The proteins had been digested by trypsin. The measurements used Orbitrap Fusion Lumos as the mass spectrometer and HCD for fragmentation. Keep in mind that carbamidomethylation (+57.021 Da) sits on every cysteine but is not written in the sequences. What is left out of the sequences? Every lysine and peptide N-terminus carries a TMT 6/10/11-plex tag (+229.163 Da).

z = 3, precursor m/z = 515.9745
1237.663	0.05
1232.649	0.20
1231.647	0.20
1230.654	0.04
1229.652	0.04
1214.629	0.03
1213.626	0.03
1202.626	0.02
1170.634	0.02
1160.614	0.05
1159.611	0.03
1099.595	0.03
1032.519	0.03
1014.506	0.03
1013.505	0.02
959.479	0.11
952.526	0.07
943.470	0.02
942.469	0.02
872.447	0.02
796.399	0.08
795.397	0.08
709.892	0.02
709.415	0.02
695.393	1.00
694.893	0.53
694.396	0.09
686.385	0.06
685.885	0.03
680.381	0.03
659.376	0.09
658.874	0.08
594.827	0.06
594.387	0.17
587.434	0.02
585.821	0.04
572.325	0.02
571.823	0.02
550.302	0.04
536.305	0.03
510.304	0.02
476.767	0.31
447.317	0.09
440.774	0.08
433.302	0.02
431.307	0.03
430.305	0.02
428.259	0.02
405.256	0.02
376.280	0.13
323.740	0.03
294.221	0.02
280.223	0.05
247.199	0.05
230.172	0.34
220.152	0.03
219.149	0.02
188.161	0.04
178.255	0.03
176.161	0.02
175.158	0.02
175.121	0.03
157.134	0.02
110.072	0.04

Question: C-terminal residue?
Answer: That is lysine (K).

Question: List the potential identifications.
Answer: KSM[+31.9898]DFAK
P(correct): 0.90

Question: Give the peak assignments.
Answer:
intact tag 230.172
b1^2+ 294.221
y1 376.280
y2 447.317
b4^2+ 476.767
b5^2+ 550.302
b6^2+ 585.821
b1 587.434
y3 594.387
y4 709.415
y5 872.447
b4 952.526
y6 959.479
b5 1099.595
b6 1170.634

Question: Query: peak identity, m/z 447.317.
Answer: Peak at m/z 447.317, assigned y2: the last 2 residues (AK), charge 1+.

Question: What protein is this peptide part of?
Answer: 4Fe-4S ferredoxin-type domain-containing protein (Dhaf_3083, B8G045), residues 580 to 586.

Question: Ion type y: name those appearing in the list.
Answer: y1, y2, y3, y4, y5 and y6.

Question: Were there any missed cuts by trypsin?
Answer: The chain stayed uncut after K1, which makes 1.